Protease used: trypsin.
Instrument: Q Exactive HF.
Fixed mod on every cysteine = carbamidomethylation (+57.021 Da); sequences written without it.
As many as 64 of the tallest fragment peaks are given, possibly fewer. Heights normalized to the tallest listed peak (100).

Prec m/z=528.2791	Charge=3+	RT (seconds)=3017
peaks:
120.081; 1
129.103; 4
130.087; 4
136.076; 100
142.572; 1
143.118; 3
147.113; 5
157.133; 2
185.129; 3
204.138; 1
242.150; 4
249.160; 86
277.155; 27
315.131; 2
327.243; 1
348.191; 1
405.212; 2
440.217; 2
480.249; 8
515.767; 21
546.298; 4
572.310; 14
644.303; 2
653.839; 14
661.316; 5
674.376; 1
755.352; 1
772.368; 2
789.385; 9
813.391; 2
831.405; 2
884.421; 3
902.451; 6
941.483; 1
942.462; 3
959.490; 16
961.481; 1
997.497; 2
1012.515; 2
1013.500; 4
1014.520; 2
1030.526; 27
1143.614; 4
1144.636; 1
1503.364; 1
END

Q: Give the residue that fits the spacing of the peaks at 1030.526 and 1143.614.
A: The peaks are 113.088 apart, matching leucine or isoleucine (L/I) with residue mass 113.084.

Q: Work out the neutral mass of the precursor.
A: 1581.815 Da, the result of (m/z minus 1.00728) times 3.

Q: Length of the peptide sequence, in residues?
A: Residue count: 13.

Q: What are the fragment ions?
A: y1 = 147.113, y4 = 546.298, y6 = 789.385, y8 = 959.490, y8^2 = 480.249, y9 = 1030.526, y9^2 = 515.767, y10 = 1143.614, y10^2 = 572.310, y11^2 = 653.839, b2 = 277.155, b3 = 440.217, y1-H2O = 129.103, y1-NH3 = 130.087, y5-NH3 = 644.303, y8-H2O = 941.483, y8-NH3 = 942.462, y9-H2O = 1012.515, y9-NH3 = 1013.500, a2 = 249.160, internal-LA-CO = 157.133, internal-LA = 185.129, internal-LQ = 242.150, internal-YLA = 348.191, internal-YLAG = 405.212, Imm-Y = 136.076

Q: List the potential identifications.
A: YIYLAGLQDRNEK (firm)

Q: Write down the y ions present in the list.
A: y1, y4, y6, y8, y9, y10 and y11.

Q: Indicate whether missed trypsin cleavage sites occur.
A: Cleavage was missed after R10, for a total of 1.